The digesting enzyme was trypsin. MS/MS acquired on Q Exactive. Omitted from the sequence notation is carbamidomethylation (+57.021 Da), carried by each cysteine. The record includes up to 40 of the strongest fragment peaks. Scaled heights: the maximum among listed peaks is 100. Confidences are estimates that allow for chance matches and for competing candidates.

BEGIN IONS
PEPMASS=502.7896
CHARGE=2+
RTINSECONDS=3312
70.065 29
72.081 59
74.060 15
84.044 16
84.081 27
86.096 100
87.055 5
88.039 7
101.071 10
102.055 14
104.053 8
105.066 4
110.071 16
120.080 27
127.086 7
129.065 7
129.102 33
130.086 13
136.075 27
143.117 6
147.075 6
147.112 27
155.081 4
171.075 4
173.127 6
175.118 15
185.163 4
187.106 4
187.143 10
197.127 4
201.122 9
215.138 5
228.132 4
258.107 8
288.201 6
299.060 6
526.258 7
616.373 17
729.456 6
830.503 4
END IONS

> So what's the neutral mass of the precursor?
Mass (neutral) 1003.565 Da, computed as (m/z − 1.00728) × 2.

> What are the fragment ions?
mz,ion
74.06,immonium T
86.10,immonium L/I
87.06,immonium N
147.08,a2
175.12,y1
258.11,b3-H2O
288.20,y2
616.37,y5
729.46,y6
830.50,y7

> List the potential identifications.
SSTINTILR
Confidence: 99%

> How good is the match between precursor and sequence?
Error in ppm: -1.6 (calculated m/z 502.7904).